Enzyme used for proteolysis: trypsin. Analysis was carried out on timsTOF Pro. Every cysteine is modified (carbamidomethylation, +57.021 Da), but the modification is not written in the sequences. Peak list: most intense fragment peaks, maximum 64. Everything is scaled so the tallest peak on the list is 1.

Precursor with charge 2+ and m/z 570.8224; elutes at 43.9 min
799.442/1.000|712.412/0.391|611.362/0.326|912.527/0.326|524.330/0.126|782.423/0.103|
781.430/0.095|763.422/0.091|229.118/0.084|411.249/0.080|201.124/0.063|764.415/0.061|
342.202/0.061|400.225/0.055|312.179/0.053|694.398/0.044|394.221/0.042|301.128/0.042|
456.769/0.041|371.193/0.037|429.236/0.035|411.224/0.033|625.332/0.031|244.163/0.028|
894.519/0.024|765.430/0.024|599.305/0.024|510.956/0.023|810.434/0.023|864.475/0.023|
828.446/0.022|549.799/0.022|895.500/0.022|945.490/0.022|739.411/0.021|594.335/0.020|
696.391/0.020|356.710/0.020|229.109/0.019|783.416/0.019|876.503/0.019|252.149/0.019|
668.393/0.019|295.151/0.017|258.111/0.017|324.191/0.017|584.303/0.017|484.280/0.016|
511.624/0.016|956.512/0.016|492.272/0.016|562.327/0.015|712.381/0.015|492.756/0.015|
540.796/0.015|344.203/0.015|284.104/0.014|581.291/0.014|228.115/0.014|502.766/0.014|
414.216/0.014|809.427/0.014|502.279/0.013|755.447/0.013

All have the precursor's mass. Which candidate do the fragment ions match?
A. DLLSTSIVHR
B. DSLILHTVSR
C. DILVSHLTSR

A

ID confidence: very high, 99%
Annotated peaks: 312.179 (y2), 411.249 (y3), 524.330 (y4), 611.362 (y5), 712.412 (y6), 356.710 (y6^2+), 799.442 (y7), 400.225 (y7^2+), 912.527 (y8), 456.769 (y8^2+), 229.118 (b2), 342.202 (b3), 429.236 (b4), 295.151 (y2-NH3), 394.221 (y3-NH3), 594.335 (y5-NH3), 694.398 (y6-H2O), 781.430 (y7-H2O), 782.423 (y7-NH3), 894.519 (y8-H2O), 895.500 (y8-NH3), 324.191 (b3-H2O), 411.224 (b4-H2O), 599.305 (b6-H2O), 712.381 (b7-H2O), 201.124 (a2)